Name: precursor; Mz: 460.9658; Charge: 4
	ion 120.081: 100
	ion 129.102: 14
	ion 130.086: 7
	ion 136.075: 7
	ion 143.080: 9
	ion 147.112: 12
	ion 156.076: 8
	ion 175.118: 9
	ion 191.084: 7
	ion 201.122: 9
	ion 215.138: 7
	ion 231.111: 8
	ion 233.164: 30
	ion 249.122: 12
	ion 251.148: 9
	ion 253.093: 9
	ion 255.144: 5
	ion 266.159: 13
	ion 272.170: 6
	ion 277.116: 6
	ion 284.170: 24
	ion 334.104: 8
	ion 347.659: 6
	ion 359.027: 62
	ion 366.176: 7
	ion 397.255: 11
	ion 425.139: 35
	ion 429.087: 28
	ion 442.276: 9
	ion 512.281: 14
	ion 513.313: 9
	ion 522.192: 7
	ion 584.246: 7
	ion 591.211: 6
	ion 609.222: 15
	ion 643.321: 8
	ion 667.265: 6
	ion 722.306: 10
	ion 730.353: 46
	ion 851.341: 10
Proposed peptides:
1. SPHDGDLEFISMDLHK (prob. 0.99)
Mods: none
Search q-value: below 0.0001
Source protein: Serine/threonine-protein kinase VRK3 (Vrk3, Q8K3G5)
Taxon: Mus musculus
Observed mass: 1839.834 Da
Residues whose order the peaks leave open: S1-D6, F9-I10
Fragment ions: y1 147.112 | y2 284.170 | y3 397.255 | y4 512.281 | y5 643.321 | y6 730.353 | b6 609.222 | b7 722.306 | b8 851.341 | y1-H2O 129.102 | y1-NH3 130.086 | y2-H2O 266.159 | b6-H2O 591.211 | internal IS 201.122 | internal EF-CO 249.122 | internal LH 251.148 | internal HD 253.093 | internal EF 277.116 | internal SMD 334.104 | internal DLH 366.176 | internal HDGD 425.139 | internal PHDGD 522.192 | imm. F 120.081

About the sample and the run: The origin of the sample is Mus musculus. The sample was digested using trypsin. Instrument used: Q Exactive HF. Fragmentation used: HCD.